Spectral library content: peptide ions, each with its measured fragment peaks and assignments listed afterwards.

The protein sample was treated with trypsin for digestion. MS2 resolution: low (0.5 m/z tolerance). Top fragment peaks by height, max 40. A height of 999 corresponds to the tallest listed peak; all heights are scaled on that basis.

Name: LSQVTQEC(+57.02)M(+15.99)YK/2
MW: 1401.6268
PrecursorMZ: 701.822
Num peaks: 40
288.2 90
387.3 93
428.3 88 b4
482.5 151
488.4 458 y7^2+
489.4 108
540.1 198
542.2 82
558.4 183
583.5 121
586.3 96
592.9 374
601.8 165 y9^2+
606.2 93
613.4 114
615.5 560
617.3 576 y4
618.5 132 y4 iso1
622.1 87
639.4 104 b6-H2O
645.4 112 y10^2+
649.3 84
650.6 87
652.6 107
655.3 96
657.4 170 b6
660.6 189
661.6 833
666.5 159
667.5 119
669.6 308
671.5 112
674.7 162
746.3 448 y5
845.5 104
874.3 389 y6
914.4 82
975.5 999 y7
1074.6 301 y8
1090.6 133
P(correct): 99%